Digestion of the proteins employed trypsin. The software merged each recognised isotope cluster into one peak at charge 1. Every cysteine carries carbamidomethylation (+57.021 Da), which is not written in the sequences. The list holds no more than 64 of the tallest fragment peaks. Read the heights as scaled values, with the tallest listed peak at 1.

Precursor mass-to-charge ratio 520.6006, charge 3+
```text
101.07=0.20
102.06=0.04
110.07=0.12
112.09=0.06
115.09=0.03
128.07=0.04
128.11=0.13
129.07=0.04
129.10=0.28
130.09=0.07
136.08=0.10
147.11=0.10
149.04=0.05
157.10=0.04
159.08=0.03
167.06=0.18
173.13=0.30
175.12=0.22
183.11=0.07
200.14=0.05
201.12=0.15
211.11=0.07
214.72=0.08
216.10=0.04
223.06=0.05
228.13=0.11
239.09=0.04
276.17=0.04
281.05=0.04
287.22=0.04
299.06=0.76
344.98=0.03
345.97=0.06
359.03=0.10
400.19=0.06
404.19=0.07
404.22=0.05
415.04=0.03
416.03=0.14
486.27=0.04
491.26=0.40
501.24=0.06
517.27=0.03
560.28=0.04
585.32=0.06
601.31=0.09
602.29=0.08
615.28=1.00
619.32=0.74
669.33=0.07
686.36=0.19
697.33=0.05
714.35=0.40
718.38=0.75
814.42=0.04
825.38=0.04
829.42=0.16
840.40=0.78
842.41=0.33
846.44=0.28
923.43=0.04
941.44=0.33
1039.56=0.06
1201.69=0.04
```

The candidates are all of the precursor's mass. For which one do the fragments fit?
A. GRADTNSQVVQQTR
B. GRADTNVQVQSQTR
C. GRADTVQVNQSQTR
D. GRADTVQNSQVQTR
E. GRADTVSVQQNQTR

Answer: B
Ion types: b and y; matched: 6 for A, 12 for B, 7 for C, 7 for D and 5 for E.

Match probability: 0.99
Assigned peaks: 101.07 imm. Q; 112.09 imm. R-NH3; 175.12 y1; 200.14 internal VQ-CO; 216.10 internal TN; 228.13 internal VQ; 276.17 y2; 400.19 b4; 404.22 y3; 491.26 y4; 501.24 b5; 601.31 y5-H2O; 602.29 y5-NH3; 615.28 b6; 619.32 y5; 686.36 a7; 697.33 b7-NH3; 714.35 b7; 718.38 y6; 814.42 a8; 825.38 b8-NH3; 829.42 y7-NH3; 842.41 b8; 846.44 y7